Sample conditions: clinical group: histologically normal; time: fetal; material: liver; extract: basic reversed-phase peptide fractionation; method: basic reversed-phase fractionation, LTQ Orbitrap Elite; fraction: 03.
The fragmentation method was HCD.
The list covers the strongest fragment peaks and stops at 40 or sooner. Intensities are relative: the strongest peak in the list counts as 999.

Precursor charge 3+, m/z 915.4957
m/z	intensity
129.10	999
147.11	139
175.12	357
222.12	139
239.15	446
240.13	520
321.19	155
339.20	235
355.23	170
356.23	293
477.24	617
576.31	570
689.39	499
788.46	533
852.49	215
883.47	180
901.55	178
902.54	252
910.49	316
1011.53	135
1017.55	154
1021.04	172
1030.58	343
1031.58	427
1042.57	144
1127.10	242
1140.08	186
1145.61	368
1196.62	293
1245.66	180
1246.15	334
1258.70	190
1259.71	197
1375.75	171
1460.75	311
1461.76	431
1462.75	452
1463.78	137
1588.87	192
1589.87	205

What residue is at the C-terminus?
It is arginine (R).

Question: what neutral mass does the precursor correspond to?
2743.465 Da = 3 × (m/z − 1.00728).

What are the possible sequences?
QKVLEDSDLKKSDIDEIVLVGGSTR
Certainty: 99%
Close rivals: nothing close

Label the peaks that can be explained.
y1: 175.12
y5: 477.24
y6: 576.31
y7: 689.39
y8: 788.46
y9: 901.55
y10: 1030.58
y11: 1145.61
y12: 1258.70
y14: 1460.75
b3: 356.23
b2-H2O: 239.15
b2-NH3: 240.13
b3-NH3: 339.20
y10 isotope: 1031.58
y12 isotope: 1259.71
y14 isotope: 1461.76
y14 2nd isotope: 1462.75